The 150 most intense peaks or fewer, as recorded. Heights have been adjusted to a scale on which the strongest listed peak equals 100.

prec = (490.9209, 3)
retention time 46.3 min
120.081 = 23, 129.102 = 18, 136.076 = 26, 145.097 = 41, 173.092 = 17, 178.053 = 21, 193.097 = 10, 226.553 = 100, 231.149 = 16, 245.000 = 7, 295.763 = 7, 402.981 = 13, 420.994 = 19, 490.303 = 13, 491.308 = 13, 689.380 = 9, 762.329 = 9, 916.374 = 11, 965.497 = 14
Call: TAIGYFEVEGEKK
Probability: 0.90
Next best: nothing close
Modifications: none
Molecular formula: C67H103N15O22
Precursor mass error: +0.4 ppm
Share of listed intensity explained: 38%
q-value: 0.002
Neutral mass: 1469.741 Da
Annotation:
689.38 y6
965.50 y8
173.09 b2
129.10 y1-H2O
145.10 a2
120.08 imm(F)
136.08 imm(Y)

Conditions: Proteins extracted by bead-beating, short SDS-PAGE migration, single band excised, cysteines alkylated, trypsin digestion; peptides analysed on Orbitrap Exploris 480 in data-dependent mode; spectral counting. Recorded for this sample: organism: Fervidobacterium sp; strain: DSM 21710; genome: CP126500. The enzyme used for digestion was trypsin. These spectra were measured on Orbitrap Exploris 480.